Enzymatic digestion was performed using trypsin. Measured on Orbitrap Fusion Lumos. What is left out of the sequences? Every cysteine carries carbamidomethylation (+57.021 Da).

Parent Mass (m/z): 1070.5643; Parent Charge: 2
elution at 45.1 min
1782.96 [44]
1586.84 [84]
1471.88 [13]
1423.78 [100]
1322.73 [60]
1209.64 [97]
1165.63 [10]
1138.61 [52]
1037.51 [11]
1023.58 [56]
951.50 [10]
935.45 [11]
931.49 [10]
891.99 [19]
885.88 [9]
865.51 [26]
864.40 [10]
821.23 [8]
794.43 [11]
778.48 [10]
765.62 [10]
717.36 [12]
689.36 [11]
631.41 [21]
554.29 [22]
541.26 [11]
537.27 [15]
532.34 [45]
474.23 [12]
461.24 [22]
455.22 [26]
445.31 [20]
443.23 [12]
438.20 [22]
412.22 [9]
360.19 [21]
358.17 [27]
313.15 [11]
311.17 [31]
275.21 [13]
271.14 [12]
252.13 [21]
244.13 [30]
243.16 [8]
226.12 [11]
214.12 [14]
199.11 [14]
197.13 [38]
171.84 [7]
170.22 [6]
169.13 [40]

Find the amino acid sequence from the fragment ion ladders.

The precursor sits at m/z 1070.5643 with charge 2+, so the neutral mass is 2139.114 Da.

y fragments, read from the C-terminus, starting with one water and one proton (19.018):
y2 275.21: +256.19 = a gap consistent with K + K
y4 445.31: +170.10 = a gap consistent with A + V, or G + L/I
y5 532.34: +87.03 = S
y6 631.41: +99.07 = V
y7 778.48: +147.07 = F
y8 865.51: +87.03 = S
y10 1023.58: +158.07 = a gap consistent with A + S, or G + T
y11 1138.61: +115.03 = D
y12 1209.64: +71.03 = A
y13 1322.73: +113.09 = L/I
y14 1423.78: +101.05 = T
y15 1586.84: +163.06 = Y
y17 1782.96: +196.12 = a gap consistent with P + V
The whole peptide (MH+) lies 357.16 above the last y ion, matching a stretch of undetermined residues

Stepping through the b ions from the N-terminus, beginning from a proton (1.007):
b? 244.13: +243.12 = a gap consistent with D + K, or R + S
b? 358.17: +114.04 = N
b? 455.22: +97.05 = P
b? 554.29: +99.07 = V
b? 717.36: +163.07 = Y
b? 931.49: +214.13 = a gap consistent with L/I + T

Partial sequence: <gap 243.12>NPVYTLAD<gap 158.07>SFVS<gap 170.10><gap 256.19>. L is written for L/I.

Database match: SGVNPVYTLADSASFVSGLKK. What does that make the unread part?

SGV accounts for the 243.12 gap (calc. 243.122).
SA accounts for the 158.07 gap (calc. 158.069).
GL accounts for the 170.10 gap (calc. 170.106).
KK accounts for the 256.19 gap (calc. 256.190).
Total: 2139.121 Da calculated, 2139.114 Da from the precursor.

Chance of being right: 99%
Peak annotations:
169.13  internal PV-CO
197.13  internal PV
214.12  internal VN
226.12  b3-H2O
244.13  b3
271.14  internal GVN
275.21  y2
311.17  internal VNP
358.17  b4
360.19  internal PVY
438.20  b5-NH3
445.31  y4
455.22  b5
461.24  internal PVYT
474.23  internal NPVY
532.34  y5
537.27  b6-NH3
554.29  b6
631.41  y6
689.36  a7
717.36  b7
778.48  y7
865.51  y8
891.99  y17^2+
931.49  b9
1023.58  y10
1138.61  y11
1209.64  y12
1322.73  y13
1423.78  y14
1586.84  y15
1782.96  y17